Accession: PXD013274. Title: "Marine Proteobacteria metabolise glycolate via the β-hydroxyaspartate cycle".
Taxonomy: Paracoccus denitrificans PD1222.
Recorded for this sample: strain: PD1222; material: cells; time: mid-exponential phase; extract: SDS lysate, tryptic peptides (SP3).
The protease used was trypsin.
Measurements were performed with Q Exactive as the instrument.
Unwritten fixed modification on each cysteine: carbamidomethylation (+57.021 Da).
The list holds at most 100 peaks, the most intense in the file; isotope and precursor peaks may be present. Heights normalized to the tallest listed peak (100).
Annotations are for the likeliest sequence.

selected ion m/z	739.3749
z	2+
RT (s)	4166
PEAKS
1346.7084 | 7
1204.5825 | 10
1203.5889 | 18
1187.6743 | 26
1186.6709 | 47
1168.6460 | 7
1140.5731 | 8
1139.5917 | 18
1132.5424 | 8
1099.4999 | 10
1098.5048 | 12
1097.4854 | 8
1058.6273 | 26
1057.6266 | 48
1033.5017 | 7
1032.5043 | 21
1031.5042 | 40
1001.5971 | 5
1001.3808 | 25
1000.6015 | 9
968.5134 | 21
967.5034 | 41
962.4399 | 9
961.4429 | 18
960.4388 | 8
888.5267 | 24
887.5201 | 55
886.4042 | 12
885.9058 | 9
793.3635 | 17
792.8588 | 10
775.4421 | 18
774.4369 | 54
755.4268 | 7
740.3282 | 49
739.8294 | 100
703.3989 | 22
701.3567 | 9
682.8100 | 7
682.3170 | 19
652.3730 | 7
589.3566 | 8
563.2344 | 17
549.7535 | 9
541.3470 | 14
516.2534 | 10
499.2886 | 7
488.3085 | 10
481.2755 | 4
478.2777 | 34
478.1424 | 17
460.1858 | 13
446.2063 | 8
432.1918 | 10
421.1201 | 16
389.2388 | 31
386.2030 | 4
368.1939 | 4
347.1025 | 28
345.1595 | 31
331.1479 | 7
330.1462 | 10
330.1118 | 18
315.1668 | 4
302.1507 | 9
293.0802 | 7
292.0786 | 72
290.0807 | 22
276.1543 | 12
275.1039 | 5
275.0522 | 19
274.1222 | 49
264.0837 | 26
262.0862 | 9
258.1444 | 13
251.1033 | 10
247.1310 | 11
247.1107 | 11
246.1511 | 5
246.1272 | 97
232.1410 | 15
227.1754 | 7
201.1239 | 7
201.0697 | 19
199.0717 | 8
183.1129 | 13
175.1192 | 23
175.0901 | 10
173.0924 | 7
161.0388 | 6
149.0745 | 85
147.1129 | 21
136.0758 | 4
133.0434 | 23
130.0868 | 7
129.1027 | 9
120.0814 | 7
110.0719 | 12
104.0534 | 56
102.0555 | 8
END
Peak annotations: 147.1129 = y1 +K | 276.1543 = y2 +E | 389.2388 = y3 +I | 488.3085 = y4 +V | 589.3566 = y5 +T | 703.3989 = y6 +N | 774.4369 = y7 +A | 887.5201 = y8 +L | 1000.6015 = y9 +L | 1057.6266 = y10 +G | 1186.6709 = y11 +E | 1346.7084 = y12 +C | 292.0786 = b2 +MC | 421.1201 = b3 +E | 478.1424 = b4 +G | 129.1027 = y1-H2O | 130.0868 = y1-NH3 | 258.1444 = y2-H2O | 264.0837 = a2 | 315.1668 = int. NTV | 347.1025 = int. CEG | 386.2030 = int. ANTV | 460.1858 = int. CEGL | 102.0555 = imm E | 104.0534 = imm M | 133.0434 = imm C(cam) | 293.0802 = b2 isotope | 775.4421 = y7 isotope | 888.5267 = y8 isotope | 1001.5971 = y9 isotope | 1058.6273 = y10 isotope | 1187.6743 = y11 isotope
ID: MCEGLLANTVIEK [very high, 99%]
Theoretical neutral mass: 1476.7316 Da; Error: +2.4 ppm; Share of listed intensity explained: 38%; Cleavages seen: 12 of 12; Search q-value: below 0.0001; Protein match: Phosphoribosylformylglycinamidine synthase subunit PurS (purS, A1B600)